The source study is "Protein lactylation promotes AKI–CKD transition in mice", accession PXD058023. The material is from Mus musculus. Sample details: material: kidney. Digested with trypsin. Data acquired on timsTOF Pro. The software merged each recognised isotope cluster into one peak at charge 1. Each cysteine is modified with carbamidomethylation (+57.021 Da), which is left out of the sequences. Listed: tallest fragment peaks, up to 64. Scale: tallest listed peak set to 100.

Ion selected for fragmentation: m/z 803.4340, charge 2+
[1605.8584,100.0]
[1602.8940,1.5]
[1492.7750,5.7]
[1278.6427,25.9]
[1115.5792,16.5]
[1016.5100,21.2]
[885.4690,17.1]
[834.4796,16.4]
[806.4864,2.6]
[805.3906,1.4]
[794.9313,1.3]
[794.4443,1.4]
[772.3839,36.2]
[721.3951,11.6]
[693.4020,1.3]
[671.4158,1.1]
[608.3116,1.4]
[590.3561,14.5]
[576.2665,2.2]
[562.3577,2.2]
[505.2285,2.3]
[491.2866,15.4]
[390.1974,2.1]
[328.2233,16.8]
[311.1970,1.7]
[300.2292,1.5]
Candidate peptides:
1. LK(hib)YVMLPVADQDK - 90%
PTMs: hydroxyisobutyrylation on K2
Molecular formula: C73H120N16O22S
Precursor mass error: +3.2 ppm
Matched intensity: 98%
Cleavages seen: 9 of 12
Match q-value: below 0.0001
Source protein: Haptoglobin (Hp, Q61646)
Position in protein: 237-249
Measured neutral mass: 1604.853 Da
Order not shown by the fragments: P7-V8, Q11-K13
Matched peaks: 1605.8584 (p), 772.3839 (y7), 1278.6427 (y11), 1016.5100 (y9), 885.4690 (y8), 328.2233 (b2), 1115.5792 (y10), 834.4796 (b6), 491.2866 (b3), 590.3561 (b4), 721.3951 (b5), 1492.7750 (y12), 806.4864 (a6), 505.2285 (y4), 562.3577 (a4), 576.2665 (y5), 390.1974 (y3), 311.1970 (b2-NH3), 300.2292 (a2), 608.3116 (K(hib)YVM internal), 693.4020 (a5)